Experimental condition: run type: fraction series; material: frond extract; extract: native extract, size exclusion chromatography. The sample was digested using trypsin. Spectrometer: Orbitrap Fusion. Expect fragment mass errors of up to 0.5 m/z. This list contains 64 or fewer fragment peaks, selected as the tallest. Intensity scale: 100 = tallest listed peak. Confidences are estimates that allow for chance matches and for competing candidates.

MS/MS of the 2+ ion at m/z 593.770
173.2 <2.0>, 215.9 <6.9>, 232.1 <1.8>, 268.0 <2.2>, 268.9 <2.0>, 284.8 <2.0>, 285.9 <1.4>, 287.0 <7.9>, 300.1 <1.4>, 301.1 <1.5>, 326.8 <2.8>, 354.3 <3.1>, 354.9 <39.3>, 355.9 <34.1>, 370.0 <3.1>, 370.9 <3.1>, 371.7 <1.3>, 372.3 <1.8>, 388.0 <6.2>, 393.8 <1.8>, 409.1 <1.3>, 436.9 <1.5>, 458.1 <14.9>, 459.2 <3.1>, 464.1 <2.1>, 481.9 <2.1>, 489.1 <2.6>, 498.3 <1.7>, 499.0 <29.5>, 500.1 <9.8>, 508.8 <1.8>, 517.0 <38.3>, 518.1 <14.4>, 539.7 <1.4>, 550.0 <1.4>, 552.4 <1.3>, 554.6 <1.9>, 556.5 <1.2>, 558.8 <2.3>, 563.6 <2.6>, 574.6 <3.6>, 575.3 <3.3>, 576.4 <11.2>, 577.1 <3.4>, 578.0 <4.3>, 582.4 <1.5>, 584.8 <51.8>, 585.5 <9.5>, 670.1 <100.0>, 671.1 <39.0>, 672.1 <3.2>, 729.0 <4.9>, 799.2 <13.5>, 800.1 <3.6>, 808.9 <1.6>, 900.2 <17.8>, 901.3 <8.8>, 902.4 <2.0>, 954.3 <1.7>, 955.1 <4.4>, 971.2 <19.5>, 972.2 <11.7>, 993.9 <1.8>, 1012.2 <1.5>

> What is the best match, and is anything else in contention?
- SQATEPDPEGR: very high

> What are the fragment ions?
{"y6": 670.1, "precursor-H2O++": 584.8, "y6 isotope": 671.1, "b5": 517.0, "b5-H2O": 499.0, "y9": 971.2, "y8": 900.2, "y4": 458.1, "b5 isotope": 518.1, "y7": 799.2, "y9 isotope": 972.2, "y8 isotope": 901.3, "b2": 215.9, "b4": 388.0, "b7": 729.0, "b9": 955.1, "y7 isotope": 800.1, "b4-H2O": 370.0, "y4 isotope": 459.2, "a5": 489.1}

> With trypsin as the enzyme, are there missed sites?
None present.